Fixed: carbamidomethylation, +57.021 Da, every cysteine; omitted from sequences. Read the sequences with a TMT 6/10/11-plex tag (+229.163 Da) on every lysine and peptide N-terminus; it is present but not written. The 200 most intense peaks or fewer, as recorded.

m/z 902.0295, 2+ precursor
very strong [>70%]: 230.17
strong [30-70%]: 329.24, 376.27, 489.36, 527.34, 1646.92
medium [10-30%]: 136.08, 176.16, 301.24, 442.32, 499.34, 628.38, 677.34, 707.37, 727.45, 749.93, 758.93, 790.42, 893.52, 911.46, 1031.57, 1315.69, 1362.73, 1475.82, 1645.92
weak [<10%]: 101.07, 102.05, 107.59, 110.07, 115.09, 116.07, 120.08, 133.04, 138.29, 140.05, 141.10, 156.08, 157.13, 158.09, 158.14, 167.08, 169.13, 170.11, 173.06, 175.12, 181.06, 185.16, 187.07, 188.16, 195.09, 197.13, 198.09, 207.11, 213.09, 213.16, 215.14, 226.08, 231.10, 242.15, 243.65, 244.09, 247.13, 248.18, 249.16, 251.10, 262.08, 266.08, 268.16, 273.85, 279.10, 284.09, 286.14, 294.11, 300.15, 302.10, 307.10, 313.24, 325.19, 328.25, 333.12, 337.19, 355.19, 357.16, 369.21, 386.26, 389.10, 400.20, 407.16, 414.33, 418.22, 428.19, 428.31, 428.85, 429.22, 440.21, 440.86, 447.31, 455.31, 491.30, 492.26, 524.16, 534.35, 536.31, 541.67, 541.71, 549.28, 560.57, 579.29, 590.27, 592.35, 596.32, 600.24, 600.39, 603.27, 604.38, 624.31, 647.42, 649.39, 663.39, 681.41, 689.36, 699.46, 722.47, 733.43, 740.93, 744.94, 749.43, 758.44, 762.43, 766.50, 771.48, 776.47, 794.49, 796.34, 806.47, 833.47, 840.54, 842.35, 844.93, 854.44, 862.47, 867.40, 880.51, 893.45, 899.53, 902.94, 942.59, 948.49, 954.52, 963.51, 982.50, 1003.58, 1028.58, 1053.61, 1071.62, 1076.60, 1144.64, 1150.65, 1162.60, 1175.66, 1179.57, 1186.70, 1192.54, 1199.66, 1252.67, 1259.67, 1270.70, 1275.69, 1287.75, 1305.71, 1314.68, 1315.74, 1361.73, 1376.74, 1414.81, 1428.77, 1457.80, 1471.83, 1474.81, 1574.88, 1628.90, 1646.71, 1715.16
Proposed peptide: VIGEVLTEEDLK, 0.99
Share of listed intensity explained: 35% | Bond coverage: 11 of 11 | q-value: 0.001 | Protein: Programmed cell death protein 4 (NEMVEDRAFT_v1g233387, A7SMV1) | Residues: 97-108 | Taxon: Nematostella vectensis
Fragment ions: tag ion at 230.17, b1 at 329.24, y1 at 376.27, y2 at 489.36, a1 at 301.24, b4 at 628.38, b5 at 727.45, b2 at 442.32, b3 at 499.34, y3 at 604.38, b10 at 1314.68, b6 at 840.54, y4 at 733.43, y6 at 963.51, y5 at 862.47, y10 at 1361.73, y7 at 1076.60, y8 at 1175.66, internal-IGE at 300.15, a2 at 414.33, immonium E at 102.05, internal-GEV at 286.14, a5 at 699.46, a4 at 600.39, y11 at 1474.81, b9 at 1199.66

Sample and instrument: The sample comes from Nematostella vectensis. The sample: material: decellularized mesoglea (extracellular matrix). Digested with trypsin. The experiment used Q Exactive as its mass spectrometer.